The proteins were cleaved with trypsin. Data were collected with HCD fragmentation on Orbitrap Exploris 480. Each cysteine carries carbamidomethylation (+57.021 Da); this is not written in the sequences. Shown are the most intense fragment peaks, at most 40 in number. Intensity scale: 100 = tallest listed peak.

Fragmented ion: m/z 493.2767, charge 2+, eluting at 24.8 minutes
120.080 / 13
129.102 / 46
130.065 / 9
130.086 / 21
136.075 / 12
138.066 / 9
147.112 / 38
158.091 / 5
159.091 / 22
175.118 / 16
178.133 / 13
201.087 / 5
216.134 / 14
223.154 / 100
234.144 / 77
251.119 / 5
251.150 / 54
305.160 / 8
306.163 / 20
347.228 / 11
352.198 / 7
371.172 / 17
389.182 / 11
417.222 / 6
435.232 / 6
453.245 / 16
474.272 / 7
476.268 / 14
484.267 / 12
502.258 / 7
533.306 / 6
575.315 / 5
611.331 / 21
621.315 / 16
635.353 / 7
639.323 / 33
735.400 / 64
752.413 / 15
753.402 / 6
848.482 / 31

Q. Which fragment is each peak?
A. y1 147.112; y2 234.144; y3 347.228; y4 533.306; y6 735.400; y7 848.482; b2 251.150; b3 352.198; b4 453.245; b5 639.323; b6 752.413; y1-18 129.102; y1-17 130.086; y2-18 216.134; b4-18 435.232; b5-18 621.315; a2 223.154; a5 611.331; precursor-18^2 484.267; TTW-18 internal 371.172; TTW internal 389.182; imm W 159.091

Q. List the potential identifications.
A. HITTWISK
Chance of being right: 0.99

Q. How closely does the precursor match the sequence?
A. From the calculated m/z, 493.2769, an error of -0.4 ppm follows.